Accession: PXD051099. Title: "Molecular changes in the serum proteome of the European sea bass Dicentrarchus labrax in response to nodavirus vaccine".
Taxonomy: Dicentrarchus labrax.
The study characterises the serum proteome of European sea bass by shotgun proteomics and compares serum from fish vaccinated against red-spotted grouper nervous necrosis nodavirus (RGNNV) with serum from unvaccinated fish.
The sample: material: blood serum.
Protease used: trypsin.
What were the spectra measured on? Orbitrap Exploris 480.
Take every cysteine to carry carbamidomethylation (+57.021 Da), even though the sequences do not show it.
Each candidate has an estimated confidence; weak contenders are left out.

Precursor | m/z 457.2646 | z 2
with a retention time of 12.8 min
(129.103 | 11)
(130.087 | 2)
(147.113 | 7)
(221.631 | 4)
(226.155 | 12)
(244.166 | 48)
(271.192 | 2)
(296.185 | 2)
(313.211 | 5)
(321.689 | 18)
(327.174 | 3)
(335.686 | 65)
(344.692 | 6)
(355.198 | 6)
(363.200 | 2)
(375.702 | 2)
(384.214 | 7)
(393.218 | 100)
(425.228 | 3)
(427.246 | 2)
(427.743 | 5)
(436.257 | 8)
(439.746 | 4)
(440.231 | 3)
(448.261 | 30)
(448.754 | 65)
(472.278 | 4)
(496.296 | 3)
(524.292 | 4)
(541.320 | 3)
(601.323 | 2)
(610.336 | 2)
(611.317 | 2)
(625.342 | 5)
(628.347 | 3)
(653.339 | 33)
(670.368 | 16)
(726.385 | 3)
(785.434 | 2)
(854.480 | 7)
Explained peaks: 129.103 is y1-H2O, 130.087 is y1-NH3, 147.113 is y1, 226.155 is y2-H2O, 244.166 is y2, 296.185 is b2-NH3, 313.211 is b2, 327.174 is b5-NH3++, 335.686 is b5++, 355.198 is y3-H2O, 375.702 is b6-NH3++, 384.214 is b6++, 425.228 is b3-NH3, 448.261 is parent-H2O++, 448.754 is parent-NH3++, 472.278 is y4, 524.292 is b4-NH3, 541.320 is b4, 601.323 is y5, 653.339 is b5-NH3, 670.368 is b5
Match: RREVEPK
P(correct): 0.99
Other candidates: n/a
Mods: none; Formula: C38H68N14O12; Monoisotopic mass: 912.5141 Da; Explained intensity: 64%; Cleavages seen: 5 of 6; Source protein: Apolipoprotein M (A0A8P4K9X0); Organism: Dicentrarchus labrax; Precursor neutral mass: 912.515 Da; Residues the ladder does not order: none